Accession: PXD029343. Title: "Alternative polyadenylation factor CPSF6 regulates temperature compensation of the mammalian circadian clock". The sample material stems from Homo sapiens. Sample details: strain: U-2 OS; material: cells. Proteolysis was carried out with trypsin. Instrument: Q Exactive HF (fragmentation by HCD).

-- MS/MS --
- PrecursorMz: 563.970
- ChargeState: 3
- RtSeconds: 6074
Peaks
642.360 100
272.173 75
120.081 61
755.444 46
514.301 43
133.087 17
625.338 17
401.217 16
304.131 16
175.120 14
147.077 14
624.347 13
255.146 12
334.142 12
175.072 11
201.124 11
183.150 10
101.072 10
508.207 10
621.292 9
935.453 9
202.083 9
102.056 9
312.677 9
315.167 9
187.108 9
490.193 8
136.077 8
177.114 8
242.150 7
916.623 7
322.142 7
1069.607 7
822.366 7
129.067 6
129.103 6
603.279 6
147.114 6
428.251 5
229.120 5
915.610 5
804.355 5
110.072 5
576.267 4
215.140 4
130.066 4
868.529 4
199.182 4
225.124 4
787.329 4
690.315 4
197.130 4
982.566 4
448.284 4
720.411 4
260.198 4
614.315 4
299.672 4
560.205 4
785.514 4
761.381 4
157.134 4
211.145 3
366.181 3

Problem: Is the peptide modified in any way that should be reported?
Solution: No.

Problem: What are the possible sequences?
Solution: SSFADISNLLQIEPR (prob. 99%)

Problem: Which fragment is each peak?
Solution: 101.072 (imm Q) | 102.056 (imm E) | 120.081 (imm F) | 147.077 (a_2+) | 175.072 (b_2+) | 175.120 (y_1+) | 201.124 (int(IS)) | 202.083 (int(SN)) | 229.120 (int(DI)) | 242.150 (int(LQ)) | 255.146 (y_2-NH3+) | 272.173 (y_2+) | 304.131 (b_3-H2O+) | 312.677 (y_5-H2O++) | 315.167 (int(ISN)) | 322.142 (b_3+) | 334.142 (int(FAD)) | 401.217 (y_3+) | 428.251 (int(ISNL)) | 490.193 (b_5-H2O+) | 508.207 (b_5+) | 514.301 (y_4+) | 603.279 (b_6-H2O+) | 621.292 (b_6+) | 624.347 (y_5-H2O+) | 625.338 (y_5-NH3+) | 642.360 (y_5+) | 690.315 (b_7-H2O+) | 755.444 (y_6+) | 804.355 (b_8-H2O+) | 822.366 (b_8+) | 868.529 (y_7+) | 935.453 (b_9+) | 982.566 (y_8+) | 1069.607 (y_9+)

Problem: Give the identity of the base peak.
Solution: The ion observed at m/z 642.360 is y_5+. It represents the last 5 residues (QIEPR), charge 1+.